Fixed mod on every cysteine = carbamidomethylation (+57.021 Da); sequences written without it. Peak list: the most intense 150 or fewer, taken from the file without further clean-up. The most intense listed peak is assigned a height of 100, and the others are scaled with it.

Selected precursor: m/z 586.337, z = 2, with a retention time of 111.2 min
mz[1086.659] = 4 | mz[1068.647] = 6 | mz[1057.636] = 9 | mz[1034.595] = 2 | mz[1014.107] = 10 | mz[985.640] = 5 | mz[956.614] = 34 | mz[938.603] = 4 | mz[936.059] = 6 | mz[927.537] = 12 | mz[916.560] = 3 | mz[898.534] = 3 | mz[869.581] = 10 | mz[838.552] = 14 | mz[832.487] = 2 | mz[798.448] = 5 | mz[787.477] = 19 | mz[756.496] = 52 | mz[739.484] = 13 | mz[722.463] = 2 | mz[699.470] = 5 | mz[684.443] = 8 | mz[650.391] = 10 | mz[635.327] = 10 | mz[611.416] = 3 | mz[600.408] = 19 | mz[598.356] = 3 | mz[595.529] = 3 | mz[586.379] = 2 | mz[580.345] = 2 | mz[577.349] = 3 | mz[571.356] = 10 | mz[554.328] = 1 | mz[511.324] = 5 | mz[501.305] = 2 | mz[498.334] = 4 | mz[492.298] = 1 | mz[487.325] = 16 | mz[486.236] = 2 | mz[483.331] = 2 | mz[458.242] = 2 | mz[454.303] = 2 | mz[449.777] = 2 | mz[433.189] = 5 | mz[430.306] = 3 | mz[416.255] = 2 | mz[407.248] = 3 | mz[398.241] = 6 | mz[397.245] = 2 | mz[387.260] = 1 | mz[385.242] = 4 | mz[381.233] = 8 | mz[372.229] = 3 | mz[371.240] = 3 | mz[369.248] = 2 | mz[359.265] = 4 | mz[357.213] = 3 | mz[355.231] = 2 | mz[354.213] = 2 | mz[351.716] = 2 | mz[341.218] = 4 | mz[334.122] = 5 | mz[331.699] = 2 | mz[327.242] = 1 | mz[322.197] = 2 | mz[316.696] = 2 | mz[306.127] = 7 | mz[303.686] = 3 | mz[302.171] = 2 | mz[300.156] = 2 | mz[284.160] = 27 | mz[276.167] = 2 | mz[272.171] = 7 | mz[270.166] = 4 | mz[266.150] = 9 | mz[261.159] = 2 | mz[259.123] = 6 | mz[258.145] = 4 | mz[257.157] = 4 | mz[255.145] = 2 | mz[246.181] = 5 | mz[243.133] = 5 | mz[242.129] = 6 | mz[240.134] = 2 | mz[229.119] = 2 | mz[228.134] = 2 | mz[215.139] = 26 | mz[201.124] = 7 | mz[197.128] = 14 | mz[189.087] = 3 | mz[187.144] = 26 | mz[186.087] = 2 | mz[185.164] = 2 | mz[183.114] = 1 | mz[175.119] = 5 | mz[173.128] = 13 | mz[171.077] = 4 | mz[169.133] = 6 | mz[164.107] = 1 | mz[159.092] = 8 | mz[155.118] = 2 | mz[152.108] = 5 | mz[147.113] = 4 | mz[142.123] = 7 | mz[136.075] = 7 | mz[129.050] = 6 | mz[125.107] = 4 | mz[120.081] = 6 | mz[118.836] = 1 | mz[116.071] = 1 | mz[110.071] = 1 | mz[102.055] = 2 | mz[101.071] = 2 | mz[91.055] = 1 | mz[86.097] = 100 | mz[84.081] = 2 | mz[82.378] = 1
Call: M[+15.9949]WVQLLIPR
Est. probability: 0.98
Not ruled out: none close
Formula: C55H90N14O12S
Calculated mass: 1170.6583 Da
Explained intensity: 24%
Precursor neutral mass: 1170.659 Da
Order not shown by the fragments: M1-W2
Interpreted peaks: 175.12 = y1+, 272.17 = y2+, 498.33 = y4+, 611.42 = y5+, 739.48 = y6+, 838.55 = y7+, 334.12 = b2+, 433.19 = b3+, 255.15 = y2-NH3+, 722.46 = y6-NH3+, 306.13 = a2+, 341.22 = int VQL, 355.23 = int QLL, 454.30 = int VQLL, 86.10 = immonium L/I, 101.07 = immonium Q, 159.09 = immonium W
Further peaks fit a co-eluting peptide: LTSLGVIGALVK [z=2] - 147.11 = y1+, 215.14 = b2+, 246.18 = y2+, 302.17 = b3+, 359.27 = y3+, 487.33 = y5+, 600.41 = y6+, 756.50 = y8+, 869.58 = y9+, 956.61 = y10+

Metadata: The analysed material came from Rattus norvegicus. Enzymatic digestion was performed using trypsin. Instrument used: Q Exactive.